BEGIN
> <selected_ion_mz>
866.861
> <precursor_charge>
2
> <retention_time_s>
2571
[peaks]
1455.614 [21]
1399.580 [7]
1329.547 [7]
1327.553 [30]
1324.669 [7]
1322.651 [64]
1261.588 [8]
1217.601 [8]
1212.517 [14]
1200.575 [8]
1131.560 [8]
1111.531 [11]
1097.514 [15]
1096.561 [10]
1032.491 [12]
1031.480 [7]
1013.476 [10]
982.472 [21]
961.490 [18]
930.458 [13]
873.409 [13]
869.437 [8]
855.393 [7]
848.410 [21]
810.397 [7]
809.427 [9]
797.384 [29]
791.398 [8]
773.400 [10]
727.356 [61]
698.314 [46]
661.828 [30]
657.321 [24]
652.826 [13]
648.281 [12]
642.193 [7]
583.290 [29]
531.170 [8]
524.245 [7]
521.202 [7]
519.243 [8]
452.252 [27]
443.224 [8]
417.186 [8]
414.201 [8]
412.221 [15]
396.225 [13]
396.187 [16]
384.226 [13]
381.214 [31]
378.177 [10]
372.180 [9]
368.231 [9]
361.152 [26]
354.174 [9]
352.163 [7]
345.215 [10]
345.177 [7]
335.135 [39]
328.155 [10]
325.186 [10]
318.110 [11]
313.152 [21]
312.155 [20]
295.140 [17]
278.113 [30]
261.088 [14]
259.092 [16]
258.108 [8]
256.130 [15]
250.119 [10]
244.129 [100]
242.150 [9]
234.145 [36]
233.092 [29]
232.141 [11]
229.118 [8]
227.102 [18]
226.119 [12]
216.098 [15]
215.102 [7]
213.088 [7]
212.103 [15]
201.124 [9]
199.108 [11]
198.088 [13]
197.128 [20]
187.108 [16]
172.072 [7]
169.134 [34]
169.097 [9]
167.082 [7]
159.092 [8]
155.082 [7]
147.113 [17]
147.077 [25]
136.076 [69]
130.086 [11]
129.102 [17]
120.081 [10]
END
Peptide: YNGADDDNAVDMAFSK
Chance of being right: 99%
Lower-ranked matches: none
Modified residues: none
Formula: C72H105N19O29S
Explained intensity: 32%
Bond coverage: 13 of 15
Residues whose order the peaks leave open: Y1-N2, N8-A9
Peak identities:
| m/z | ion |
|---|---|
| 136.08 | imm Y |
| 698.31 | y6 |
| 335.14 | b3 |
| 234.15 | y2 |
| 381.21 | y3 |
| 1327.55 | y12 |
| 278.11 | b2 |
| 797.38 | y7 |
| 583.29 | y5 |
| 452.25 | y4 |
| 982.47 | y9 |
| 1455.61 | y14 |
| 129.10 | y1-H2O |
| 147.11 | y1 |
| 1097.51 | y10 |
| 261.09 | b2-NH3 |
| 1212.52 | y11 |
| 318.11 | b3-NH3 |
| 130.09 | y1-NH3 |
| 250.12 | a2 |
| 120.08 | imm F |
| 521.20 | b5 |
Apparently also in the isolation window: VSSLEQQLSLEEQDK (2+, m/z 866.94): b2 187.11, y4 519.24, y5 648.28, y8 961.49, y10 1217.60

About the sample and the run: The sample was digested using trypsin. MS2 fragmentation method: HCD.